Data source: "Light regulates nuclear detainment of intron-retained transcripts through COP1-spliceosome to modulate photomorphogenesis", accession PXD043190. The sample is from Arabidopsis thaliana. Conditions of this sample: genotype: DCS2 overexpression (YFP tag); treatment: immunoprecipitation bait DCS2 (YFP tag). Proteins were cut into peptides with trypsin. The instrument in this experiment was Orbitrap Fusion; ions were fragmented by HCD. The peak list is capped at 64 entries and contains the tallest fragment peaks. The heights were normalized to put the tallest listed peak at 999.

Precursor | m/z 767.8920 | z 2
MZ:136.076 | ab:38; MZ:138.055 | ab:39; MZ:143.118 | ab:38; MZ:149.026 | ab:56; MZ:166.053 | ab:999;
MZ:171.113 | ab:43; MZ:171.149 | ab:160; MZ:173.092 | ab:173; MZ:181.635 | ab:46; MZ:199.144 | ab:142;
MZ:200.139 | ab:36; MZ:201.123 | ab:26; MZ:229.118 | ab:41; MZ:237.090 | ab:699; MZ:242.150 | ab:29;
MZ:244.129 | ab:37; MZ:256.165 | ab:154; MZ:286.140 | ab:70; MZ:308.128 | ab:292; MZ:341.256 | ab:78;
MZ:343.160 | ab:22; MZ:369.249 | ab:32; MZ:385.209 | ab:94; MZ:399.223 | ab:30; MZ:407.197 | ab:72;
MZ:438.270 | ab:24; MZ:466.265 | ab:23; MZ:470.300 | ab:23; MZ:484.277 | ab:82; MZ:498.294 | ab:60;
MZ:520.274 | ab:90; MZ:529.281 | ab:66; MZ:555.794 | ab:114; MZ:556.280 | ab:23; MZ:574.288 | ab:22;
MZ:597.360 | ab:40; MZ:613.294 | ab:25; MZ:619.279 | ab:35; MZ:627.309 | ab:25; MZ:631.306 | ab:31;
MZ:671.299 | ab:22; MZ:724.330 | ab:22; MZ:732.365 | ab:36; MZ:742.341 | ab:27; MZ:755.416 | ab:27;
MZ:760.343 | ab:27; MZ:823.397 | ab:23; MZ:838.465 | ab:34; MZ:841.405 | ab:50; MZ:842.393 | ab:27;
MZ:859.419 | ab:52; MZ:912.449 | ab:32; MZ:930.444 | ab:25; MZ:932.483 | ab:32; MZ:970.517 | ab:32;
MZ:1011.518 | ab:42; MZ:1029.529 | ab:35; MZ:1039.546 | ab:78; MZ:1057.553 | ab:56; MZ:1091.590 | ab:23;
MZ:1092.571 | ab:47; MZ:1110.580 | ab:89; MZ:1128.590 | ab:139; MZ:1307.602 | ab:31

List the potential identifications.
VVGIDLGTTNSAVAAM[Oxidation], near certain

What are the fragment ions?
y(1) = 166.05, y(2) = 237.09, y(3) = 308.13, y(2)-CH4SO = 173.09, a(2) = 171.15, b(3) = 256.17, b(2) = 199.14, b(12) = 1128.59, internal-VGID = 385.21, b(12)-H2O = 1110.58, b(5) = 484.28, a(4) = 341.26, b(11)-H2O = 1039.55, y(4) = 407.20, internal-GID = 286.14, b(11) = 1057.55, internal-GI = 171.11, internal-ID = 229.12, b(6) = 597.36, internal-GI-CO = 143.12, y(3)-CH4SO = 244.13, b(9)-H2O = 838.47, b(4) = 369.25, b(10) = 970.52, internal-GIDL = 399.22, internal-AVA = 242.15, internal-ID-CO = 201.12, b(5)-H2O = 466.27

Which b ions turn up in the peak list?
b2, b3, b4, b5, b6, b10, b11 and b12.